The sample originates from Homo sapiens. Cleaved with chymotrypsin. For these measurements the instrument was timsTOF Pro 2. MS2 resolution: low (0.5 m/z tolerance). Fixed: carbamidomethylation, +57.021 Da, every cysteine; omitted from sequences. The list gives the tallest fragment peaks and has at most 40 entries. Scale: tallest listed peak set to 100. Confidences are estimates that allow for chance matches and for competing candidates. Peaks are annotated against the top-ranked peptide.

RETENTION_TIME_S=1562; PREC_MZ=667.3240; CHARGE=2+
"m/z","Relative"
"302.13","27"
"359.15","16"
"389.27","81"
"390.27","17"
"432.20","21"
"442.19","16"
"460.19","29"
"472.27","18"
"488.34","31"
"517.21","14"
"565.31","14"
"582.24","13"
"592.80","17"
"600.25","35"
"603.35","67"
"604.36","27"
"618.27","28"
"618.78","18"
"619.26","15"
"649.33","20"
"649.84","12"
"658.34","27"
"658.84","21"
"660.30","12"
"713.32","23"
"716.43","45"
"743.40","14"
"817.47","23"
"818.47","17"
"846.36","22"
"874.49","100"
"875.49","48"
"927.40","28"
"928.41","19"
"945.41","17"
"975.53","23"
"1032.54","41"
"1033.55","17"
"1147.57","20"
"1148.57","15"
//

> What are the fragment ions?
b3 at 302.13 | b4 at 359.15 | y3 at 389.27 | y3 13C at 390.27 | a5 at 432.20 | b5-18 at 442.19 | b5 at 460.19 | y4 at 488.34 | b6 at 517.21 | b7-18 at 600.25 | y5 at 603.35 | y5 13C at 604.36 | b7 at 618.27 | parent-18^2 at 658.34 | b8-18 at 713.32 | y6 at 716.43 | y7 at 817.47 | b9 at 846.36 | y8 at 874.49 | y8 13C at 875.49 | b10-18 at 927.40 | b10-18 13C at 928.41 | b10 at 945.41 | y9 at 975.53 | y10 at 1032.54 | y10 13C at 1033.55 | y11 at 1147.57 | y11 13C at 1148.57

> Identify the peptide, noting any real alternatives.
DADGTGTIDVKEL
Probability correct: 0.99
Could also be: none in contention